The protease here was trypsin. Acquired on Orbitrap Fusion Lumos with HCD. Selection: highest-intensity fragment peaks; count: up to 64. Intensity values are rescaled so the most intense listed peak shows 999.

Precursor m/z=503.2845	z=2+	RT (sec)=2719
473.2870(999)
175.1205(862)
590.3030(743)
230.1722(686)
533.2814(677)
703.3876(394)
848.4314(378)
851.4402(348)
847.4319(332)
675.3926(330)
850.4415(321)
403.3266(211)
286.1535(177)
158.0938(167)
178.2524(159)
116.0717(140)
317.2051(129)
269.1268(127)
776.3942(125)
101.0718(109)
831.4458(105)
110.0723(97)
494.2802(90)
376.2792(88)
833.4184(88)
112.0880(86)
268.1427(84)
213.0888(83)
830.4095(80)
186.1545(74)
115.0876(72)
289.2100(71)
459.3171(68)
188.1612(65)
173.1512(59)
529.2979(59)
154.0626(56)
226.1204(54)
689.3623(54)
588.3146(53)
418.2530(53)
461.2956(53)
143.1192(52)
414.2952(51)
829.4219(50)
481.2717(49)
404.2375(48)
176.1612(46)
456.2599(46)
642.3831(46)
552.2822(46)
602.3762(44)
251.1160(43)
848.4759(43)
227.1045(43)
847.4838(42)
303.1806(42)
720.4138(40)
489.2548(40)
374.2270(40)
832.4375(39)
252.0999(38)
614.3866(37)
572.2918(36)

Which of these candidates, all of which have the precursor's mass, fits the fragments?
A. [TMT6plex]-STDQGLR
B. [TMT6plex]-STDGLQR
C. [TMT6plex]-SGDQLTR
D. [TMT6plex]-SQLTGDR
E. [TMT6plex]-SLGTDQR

Choose B, [TMT6plex]-STDGLQR.

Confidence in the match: confident
Matched peaks: {"101.0718": "Imm-Q", "112.0880": "Imm-R-NH3", "158.0938": "y1-NH3", "175.1205": "y1", "230.1722": "tag ion", "286.1535": "y2-NH3", "289.2100": "a1", "303.1806": "y2", "317.2051": "b1", "418.2530": "b2", "456.2599": "y4-NH3", "473.2870": "y4", "494.2802": "parent-H2O(2+)", "533.2814": "b3", "572.2918": "b4-H2O", "588.3146": "y5", "590.3030": "b4", "675.3926": "a5", "689.3623": "y6", "703.3876": "b5", "831.4458": "b6"}